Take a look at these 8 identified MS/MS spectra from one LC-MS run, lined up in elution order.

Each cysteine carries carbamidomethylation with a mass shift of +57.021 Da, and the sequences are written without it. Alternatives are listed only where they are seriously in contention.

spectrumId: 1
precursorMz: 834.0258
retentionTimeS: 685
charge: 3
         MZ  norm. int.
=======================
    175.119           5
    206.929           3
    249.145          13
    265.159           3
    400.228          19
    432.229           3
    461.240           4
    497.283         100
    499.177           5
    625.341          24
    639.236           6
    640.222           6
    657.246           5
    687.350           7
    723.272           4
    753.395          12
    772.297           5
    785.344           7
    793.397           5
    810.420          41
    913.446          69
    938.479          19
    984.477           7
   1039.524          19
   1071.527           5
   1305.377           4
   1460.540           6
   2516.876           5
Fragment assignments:
| m/z | ion |
|---|---|
| 175.12 | y_1 |
| 249.15 | y_4(2+) |
| 400.23 | y_3 |
| 497.28 | y_4 |
| 625.34 | y_5 |
| 657.25 | b_12-18(2+) |
| 753.40 | y_6 |
| 772.30 | b_14-18(2+) |
| 793.40 | y_7-17 |
| 810.42 | y_7 |
| 938.48 | y_8 |
| 1039.52 | y_9 |
| 1460.54 | b_13 |
Likeliest peptide: DGNEEDKENQGDETQGQQPPQR selected as M+1 (probable)
Calculated mass: 2498.0542 Da

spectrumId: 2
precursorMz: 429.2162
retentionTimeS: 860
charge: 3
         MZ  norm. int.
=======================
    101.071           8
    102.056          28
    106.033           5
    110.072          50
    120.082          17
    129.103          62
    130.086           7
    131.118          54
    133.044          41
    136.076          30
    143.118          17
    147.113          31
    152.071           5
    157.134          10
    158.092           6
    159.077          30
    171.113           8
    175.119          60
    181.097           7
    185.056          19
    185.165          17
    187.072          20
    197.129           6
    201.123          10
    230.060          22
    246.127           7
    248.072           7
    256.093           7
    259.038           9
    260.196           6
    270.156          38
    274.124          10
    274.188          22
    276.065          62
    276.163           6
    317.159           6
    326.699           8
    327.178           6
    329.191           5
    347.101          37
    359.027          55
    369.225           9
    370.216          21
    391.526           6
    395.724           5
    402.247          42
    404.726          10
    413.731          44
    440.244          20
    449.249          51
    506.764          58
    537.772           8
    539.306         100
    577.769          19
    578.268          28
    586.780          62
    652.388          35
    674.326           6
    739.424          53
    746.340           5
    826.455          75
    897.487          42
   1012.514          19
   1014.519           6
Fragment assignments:
| m/z | ion |
|---|---|
| 101.07 | imm. Q |
| 110.07 | imm. H |
| 133.04 | imm. C(cam) |
| 158.09 | y_1-17 |
| 159.08 | int. AS |
| 175.12 | y_1 |
| 187.07 | int. DA |
| 201.12 | int. SL |
| 246.13 | a_2 |
| 248.07 | int. CD-28 |
| 270.16 | y_4(2+) |
| 274.12 | b_2 |
| 274.19 | y_2 |
| 276.07 | int. CD |
| 326.70 | y_5(2+) |
| 347.10 | int. CDA |
| 370.22 | y_6(2+) |
| 402.25 | y_3 |
| 404.73 | y_7-18(2+) |
| 413.73 | y_7(2+) |
| 440.24 | y_8-18(2+) |
| 449.25 | y_8(2+) |
| 506.76 | y_9(2+) |
| 539.31 | y_4 |
| 577.77 | y_10-18(2+) |
| 578.27 | y_10-17(2+) |
| 586.78 | y_10(2+) |
| 652.39 | y_5 |
| 739.42 | y_6 |
| 826.46 | y_7 |
| 897.49 | y_8 |
| 1012.51 | y_9 |
Likeliest peptide: ICDASSLHQVR (secure)
Calculated mass: 1284.6245 Da

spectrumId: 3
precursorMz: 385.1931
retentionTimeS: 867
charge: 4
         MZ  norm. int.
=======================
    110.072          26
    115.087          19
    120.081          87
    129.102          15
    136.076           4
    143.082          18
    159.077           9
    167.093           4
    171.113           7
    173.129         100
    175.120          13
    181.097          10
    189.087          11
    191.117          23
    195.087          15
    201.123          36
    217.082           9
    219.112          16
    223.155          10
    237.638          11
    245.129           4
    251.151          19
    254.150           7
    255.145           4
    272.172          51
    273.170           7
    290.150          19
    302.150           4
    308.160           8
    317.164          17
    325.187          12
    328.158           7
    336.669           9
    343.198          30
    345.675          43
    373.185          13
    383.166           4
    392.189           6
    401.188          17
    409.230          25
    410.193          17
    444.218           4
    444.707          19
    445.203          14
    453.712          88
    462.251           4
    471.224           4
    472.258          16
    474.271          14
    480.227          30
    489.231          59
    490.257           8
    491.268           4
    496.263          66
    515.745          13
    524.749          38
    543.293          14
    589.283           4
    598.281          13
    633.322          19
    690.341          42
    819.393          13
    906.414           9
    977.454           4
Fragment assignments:
| m/z | ion |
|---|---|
| 110.07 | imm. H |
| 115.09 | int. AA-28 |
| 120.08 | imm. F |
| 143.08 | int. AA |
| 159.08 | int. AS |
| 167.09 | int. GH-28 |
| 171.11 | int. VA |
| 173.13 | a_2 |
| 175.12 | y_1 |
| 189.09 | int. SE-28 |
| 191.12 | int. AF-28 |
| 195.09 | int. GH |
| 201.12 | b_2 |
| 217.08 | int. SE |
| 219.11 | int. AF |
| 254.15 | b_3-18 |
| 255.15 | y_2-17 |
| 272.17 | y_2 |
| 290.15 | int. AAF |
| 308.16 | y_5-18(2+) |
| 317.16 | y_5(2+) |
| 325.19 | b_4-18 |
| 336.67 | y_6-18(2+) |
| 343.20 | b_4 |
| 345.68 | y_6(2+) |
| 401.19 | y_7-18(2+) |
| 409.23 | y_3 |
| 410.19 | y_7(2+) |
| 444.71 | y_8-18(2+) |
| 445.20 | y_8-17(2+) |
| 453.71 | y_8(2+) |
| 472.26 | b_5-18 |
| 480.23 | y_9-18(2+) |
| 489.23 | y_9(2+) |
| 496.26 | y_4 |
| 515.75 | y_10-18(2+) |
| 524.75 | y_10(2+) |
| 543.29 | b_6-18 |
| 589.28 | y_11-18(2+) |
| 598.28 | y_11(2+) |
| 633.32 | y_5 |
| 690.34 | y_6 |
| 819.39 | y_7 |
| 906.41 | y_8 |
| 977.45 | y_9 |
Likeliest peptide: TVAAFAASEGHSHPR (secure)
Calculated mass: 1536.7433 Da

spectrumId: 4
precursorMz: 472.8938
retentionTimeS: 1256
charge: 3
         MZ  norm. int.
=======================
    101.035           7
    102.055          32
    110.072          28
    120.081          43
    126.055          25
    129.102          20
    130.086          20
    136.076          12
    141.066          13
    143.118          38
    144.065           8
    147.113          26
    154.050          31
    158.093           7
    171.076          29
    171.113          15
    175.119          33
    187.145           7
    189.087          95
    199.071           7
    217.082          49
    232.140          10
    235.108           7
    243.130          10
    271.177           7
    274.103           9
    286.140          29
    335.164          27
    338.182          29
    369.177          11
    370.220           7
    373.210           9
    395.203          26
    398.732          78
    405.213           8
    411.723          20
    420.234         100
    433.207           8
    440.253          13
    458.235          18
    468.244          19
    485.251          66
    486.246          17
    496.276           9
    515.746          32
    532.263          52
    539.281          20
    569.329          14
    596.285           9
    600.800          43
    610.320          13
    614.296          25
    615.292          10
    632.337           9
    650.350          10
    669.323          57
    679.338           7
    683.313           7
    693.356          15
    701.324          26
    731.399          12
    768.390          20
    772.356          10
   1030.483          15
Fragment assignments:
| m/z | ion |
|---|---|
| 102.06 | imm. E |
| 110.07 | imm. H |
| 120.08 | imm. F |
| 136.08 | imm. Y |
| 158.09 | y_1-17 |
| 175.12 | y_1 |
| 189.09 | a_2 |
| 199.07 | b_2-18 |
| 217.08 | b_2 |
| 232.14 | y_2 |
| 274.10 | b_3 |
| 286.14 | int. GID |
| 335.16 | y_5(2+) |
| 369.18 | b_4-18 |
| 395.20 | y_3 |
| 433.21 | int. GIDF |
| 458.24 | y_7(2+) |
| 515.75 | y_8(2+) |
| 532.26 | y_4 |
| 600.80 | y_10(2+) |
| 669.32 | y_5 |
| 768.39 | y_6 |
| 1030.48 | y_8 |
Likeliest peptide: SEGIDFVHHYGR (secure)
Calculated mass: 1415.6582 Da

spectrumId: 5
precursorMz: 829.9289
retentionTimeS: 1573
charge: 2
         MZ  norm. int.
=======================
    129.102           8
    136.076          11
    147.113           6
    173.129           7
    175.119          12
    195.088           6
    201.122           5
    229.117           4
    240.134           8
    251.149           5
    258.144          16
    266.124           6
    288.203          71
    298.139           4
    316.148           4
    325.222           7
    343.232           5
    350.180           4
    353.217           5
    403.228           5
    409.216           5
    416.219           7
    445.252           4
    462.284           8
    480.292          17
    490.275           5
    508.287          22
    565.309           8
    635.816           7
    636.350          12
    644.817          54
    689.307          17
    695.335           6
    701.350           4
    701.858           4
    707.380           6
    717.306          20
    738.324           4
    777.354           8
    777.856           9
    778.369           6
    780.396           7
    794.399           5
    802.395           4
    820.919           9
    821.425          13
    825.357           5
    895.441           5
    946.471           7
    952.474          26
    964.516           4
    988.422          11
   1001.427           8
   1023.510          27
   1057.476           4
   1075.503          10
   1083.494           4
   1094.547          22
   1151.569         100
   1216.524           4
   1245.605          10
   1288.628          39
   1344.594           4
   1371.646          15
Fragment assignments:
| m/z | ion |
|---|---|
| 129.10 | a_2 |
| 136.08 | imm. Y |
| 173.13 | int. TV-28 |
| 175.12 | y_1 |
| 195.09 | int. HG |
| 201.12 | int. TV |
| 229.12 | int. DL |
| 240.13 | b_3-18 |
| 251.15 | int. IH |
| 258.14 | b_3 |
| 266.12 | int. HGA |
| 288.20 | y_2 |
| 353.22 | b_4-18 |
| 403.23 | y_3 |
| 409.22 | int. GTIH |
| 480.29 | a_5 |
| 490.28 | b_5-18 |
| 508.29 | b_5 |
| 565.31 | b_6 |
| 635.82 | y_12-18(2+) |
| 636.35 | b_7 |
| 644.82 | y_12(2+) |
| 695.34 | y_5 |
| 707.38 | b_8 |
| 780.40 | y_15(2+) |
| 794.40 | y_6 |
| 820.92 | precursor-18(2+) |
| 821.43 | precursor-18(2+) M+1 |
| 952.47 | y_8 |
| 964.52 | b_11 |
| 1023.51 | y_9 |
| 1094.55 | y_10 |
| 1151.57 | y_11 |
| 1288.63 | y_12 |
| 1371.65 | b_14 |
Likeliest peptide: VGTIHGAAGTVYEDLR (secure)
Calculated mass: 1657.8424 Da

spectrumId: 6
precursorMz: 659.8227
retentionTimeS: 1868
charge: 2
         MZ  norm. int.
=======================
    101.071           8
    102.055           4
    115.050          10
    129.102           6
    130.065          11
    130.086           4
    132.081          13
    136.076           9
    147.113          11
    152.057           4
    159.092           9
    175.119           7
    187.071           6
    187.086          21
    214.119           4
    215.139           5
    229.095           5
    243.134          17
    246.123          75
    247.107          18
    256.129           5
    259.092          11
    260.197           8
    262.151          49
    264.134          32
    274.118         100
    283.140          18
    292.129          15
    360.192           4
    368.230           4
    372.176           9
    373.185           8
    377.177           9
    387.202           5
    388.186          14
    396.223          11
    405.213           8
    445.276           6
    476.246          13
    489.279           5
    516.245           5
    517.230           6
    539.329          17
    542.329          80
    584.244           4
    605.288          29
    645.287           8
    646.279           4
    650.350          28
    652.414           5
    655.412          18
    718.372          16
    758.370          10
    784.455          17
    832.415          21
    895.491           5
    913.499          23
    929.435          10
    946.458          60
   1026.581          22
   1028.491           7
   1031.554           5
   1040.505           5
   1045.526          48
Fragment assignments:
| m/z | ion |
|---|---|
| 102.06 | imm. E |
| 159.09 | imm. W |
| 175.12 | y_1 |
| 214.12 | int. VN |
| 215.14 | int. LE-28 |
| 229.10 | int. NN |
| 243.13 | int. LE |
| 246.12 | a_2 |
| 262.15 | y_2 |
| 274.12 | b_2 |
| 373.19 | b_3 |
| 377.18 | y_3 |
| 476.25 | y_4 |
| 584.24 | b_5-17 |
| 605.29 | y_5 |
| 718.37 | y_6 |
| 832.42 | y_7 |
| 929.44 | y_8-17 |
| 946.46 | y_8 |
| 1028.49 | y_9-17 |
| 1045.53 | y_9 |
Likeliest peptide: SWVNNLEVDSR (secure)
Calculated mass: 1317.6313 Da
Further peaks fit a co-eluting peptide: QYLEELPGQLK/2 at m/z 659.36, with y_1 147.11, y_2 260.20, b_2 292.13, b_3 405.21, y_4 445.28, y_5 542.33, y_6 655.41, y_7 784.46, y_8 913.50, y_9 1026.58

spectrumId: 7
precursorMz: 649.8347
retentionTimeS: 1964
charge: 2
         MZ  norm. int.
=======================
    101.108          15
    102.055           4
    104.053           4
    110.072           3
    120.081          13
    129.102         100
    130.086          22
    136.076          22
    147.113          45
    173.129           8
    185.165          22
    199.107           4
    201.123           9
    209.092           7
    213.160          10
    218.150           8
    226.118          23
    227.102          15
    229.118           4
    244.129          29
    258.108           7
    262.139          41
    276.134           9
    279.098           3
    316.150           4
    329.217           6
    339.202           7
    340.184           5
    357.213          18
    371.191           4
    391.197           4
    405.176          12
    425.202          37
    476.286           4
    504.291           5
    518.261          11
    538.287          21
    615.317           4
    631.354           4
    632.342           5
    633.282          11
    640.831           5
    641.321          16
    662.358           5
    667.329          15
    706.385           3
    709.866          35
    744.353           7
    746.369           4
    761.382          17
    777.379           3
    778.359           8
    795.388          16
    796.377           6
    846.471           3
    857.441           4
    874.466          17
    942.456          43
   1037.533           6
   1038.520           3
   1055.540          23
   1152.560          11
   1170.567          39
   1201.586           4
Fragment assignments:
| m/z | ion |
|---|---|
| 101.11 | a_1 |
| 102.06 | imm. E |
| 120.08 | imm. F |
| 129.10 | y_1-18 |
| 130.09 | y_1-17 |
| 136.08 | imm. Y |
| 147.11 | y_1 |
| 201.12 | int. DI-28 |
| 226.12 | b_2-18 |
| 227.10 | b_2-17 |
| 229.12 | int. DI |
| 244.13 | b_2 |
| 258.11 | int. QE |
| 262.14 | y_2 |
| 276.13 | int. FQ |
| 279.10 | int. YD |
| 329.22 | a_3 |
| 339.20 | b_3-18 |
| 340.18 | b_3-17 |
| 357.21 | b_3 |
| 371.19 | int. QEI |
| 405.18 | int. FQE |
| 425.20 | y_3 |
| 518.26 | int. IFQE |
| 538.29 | y_4 |
| 615.32 | b_5-17 |
| 632.34 | b_5 |
| 640.83 | precursor-18(2+) |
| 641.32 | precursor-17(2+) |
| 667.33 | y_5 |
| 744.35 | b_6-17 |
| 761.38 | b_6 |
| 777.38 | y_6-18 |
| 778.36 | y_6-17 |
| 795.39 | y_6 |
| 846.47 | a_7 |
| 857.44 | b_7-17 |
| 874.47 | b_7 |
| 942.46 | y_7 |
| 1037.53 | b_8 |
| 1038.52 | y_8-17 |
| 1055.54 | y_8 |
| 1152.56 | b_9 |
| 1170.57 | y_9 |
Likeliest peptide: KDIFQEIYDK (secure)
Calculated mass: 1297.6554 Da

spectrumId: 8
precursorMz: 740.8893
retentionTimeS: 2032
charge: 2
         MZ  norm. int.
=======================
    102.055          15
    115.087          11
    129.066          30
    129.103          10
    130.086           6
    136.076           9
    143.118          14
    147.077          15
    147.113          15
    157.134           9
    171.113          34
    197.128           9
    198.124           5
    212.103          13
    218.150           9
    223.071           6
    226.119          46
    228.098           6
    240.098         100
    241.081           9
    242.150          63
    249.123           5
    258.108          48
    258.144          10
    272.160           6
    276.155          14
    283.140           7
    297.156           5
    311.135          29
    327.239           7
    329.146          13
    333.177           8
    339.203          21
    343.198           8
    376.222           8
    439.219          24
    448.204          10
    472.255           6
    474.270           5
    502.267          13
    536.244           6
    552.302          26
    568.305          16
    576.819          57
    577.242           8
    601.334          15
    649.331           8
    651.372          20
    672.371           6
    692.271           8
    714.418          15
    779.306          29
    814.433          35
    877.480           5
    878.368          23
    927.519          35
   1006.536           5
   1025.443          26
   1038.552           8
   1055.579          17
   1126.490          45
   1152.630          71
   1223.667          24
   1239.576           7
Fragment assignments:
| m/z | ion |
|---|---|
| 102.06 | a_1 |
| 129.10 | y_1-18 |
| 130.09 | y_1-17 |
| 136.08 | imm. Y |
| 147.11 | y_1 |
| 198.12 | int. PQ-28 |
| 226.12 | int. PQ |
| 240.10 | b_2-18 |
| 241.08 | b_2-17 |
| 242.15 | int. QL |
| 258.11 | b_2 |
| 258.14 | y_2-18 |
| 276.16 | y_2 |
| 297.16 | int. QAP |
| 311.14 | b_3-18 |
| 329.15 | b_3 |
| 339.20 | int. PQL |
| 376.22 | int. LYV |
| 439.22 | y_3 |
| 502.27 | int. PQLY |
| 536.24 | b_5-18 |
| 552.30 | y_4 |
| 568.31 | y_9-17(2+) |
| 576.82 | y_9(2+) |
| 601.33 | int. PQLYV |
| 649.33 | b_6-18 |
| 651.37 | y_5 |
| 714.42 | int. PQLYVL |
| 814.43 | y_6 |
| 927.52 | y_7 |
| 1038.55 | y_8-17 |
| 1055.58 | y_8 |
| 1152.63 | y_9 |
| 1223.67 | y_10 |
Likeliest peptide: EQAPQLYVLYEK (secure)
Calculated mass: 1479.7609 Da

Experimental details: The sample derives from Homo sapiens. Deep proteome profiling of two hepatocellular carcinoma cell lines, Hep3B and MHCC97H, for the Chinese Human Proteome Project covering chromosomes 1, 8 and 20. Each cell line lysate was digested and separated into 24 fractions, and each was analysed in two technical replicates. The sample: run type: fraction series; strain: Hep3B; material: cells; health: hepatocellular carcinoma; method: Q Exactive, data-dependent LC-MS/MS; fraction: fraction 2. MS/MS fragmentation: HCD.